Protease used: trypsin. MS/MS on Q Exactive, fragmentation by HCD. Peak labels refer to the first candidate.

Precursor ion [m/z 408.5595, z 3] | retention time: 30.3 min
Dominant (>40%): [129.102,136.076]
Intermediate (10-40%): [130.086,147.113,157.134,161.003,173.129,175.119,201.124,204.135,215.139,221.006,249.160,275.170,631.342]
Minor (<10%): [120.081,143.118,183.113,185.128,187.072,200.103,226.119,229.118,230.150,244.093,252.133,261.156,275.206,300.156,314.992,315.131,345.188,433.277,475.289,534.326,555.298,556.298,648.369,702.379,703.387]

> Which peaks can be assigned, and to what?
147.113 y1 +K
275.206 y2 +K
433.277 y4 +GT
534.326 y5 +T
648.369 y6 +N
129.102 y1-H2O
130.086 y1-NH3
631.342 y6-NH3
249.160 a2
187.072 EG internal
230.150 TK internal
300.156 IEG internal
136.076 immonium Y

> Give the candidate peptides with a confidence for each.
YIEGLNTGTKK
Confidence: almost certain

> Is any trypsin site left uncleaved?
Total missed: 1 (after K10).

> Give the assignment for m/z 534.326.
That peak, m/z 534.326, is y5: the last 5 residues (TGTKK), charge 1+.